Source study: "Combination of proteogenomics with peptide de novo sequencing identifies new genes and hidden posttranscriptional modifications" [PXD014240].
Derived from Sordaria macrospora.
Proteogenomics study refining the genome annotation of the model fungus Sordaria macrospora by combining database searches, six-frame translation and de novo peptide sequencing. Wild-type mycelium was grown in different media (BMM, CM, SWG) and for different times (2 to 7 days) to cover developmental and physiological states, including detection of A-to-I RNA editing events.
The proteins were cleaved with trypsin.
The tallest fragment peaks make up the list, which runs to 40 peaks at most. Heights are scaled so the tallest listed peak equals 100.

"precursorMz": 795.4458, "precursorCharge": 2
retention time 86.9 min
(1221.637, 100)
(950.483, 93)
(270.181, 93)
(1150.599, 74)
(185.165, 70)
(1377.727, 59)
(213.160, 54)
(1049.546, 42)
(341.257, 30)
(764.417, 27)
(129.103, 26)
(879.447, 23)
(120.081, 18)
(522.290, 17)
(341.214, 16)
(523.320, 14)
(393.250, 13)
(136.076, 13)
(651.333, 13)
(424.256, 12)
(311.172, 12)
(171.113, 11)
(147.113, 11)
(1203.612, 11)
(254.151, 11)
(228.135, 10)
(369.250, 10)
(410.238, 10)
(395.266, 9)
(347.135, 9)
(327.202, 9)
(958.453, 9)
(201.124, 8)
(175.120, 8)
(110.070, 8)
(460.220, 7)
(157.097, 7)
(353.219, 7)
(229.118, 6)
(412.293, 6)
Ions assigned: 147.11 = y1 +K; 393.25 = y3 +FV; 522.29 = y4 +E; 651.33 = y5 +E; 764.42 = y6 +L; 879.45 = y7 +D; 950.48 = y8 +A; 1049.55 = y9 +V; 1150.60 = y10 +T; 1221.64 = y11 +A; 1377.73 = y13 +GV; 213.16 = b2 +VL; 270.18 = b3 +G; 369.25 = b4 +V; 129.10 = y1-H2O; 523.32 = b6-H2O; 185.17 = a2; 341.26 = a4; 157.10 = internal GV; 171.11 = internal LG; 201.12 = internal TV; 228.14 = internal GVA; 229.12 = internal DL; 120.08 = imm. F
Peptide call: VLGVATVADLEEFVK
Confidence in the match: almost certain
Lower-ranked matches: none
Modifications: none
Molecular formula: C73H120N16O23
Calculated mass: 1588.8712 Da
Precursor error: +3.7 ppm
Intensity explained: 84%
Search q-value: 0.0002
Observed mass: 1588.877 Da
Specificity: one end was not made by the enzyme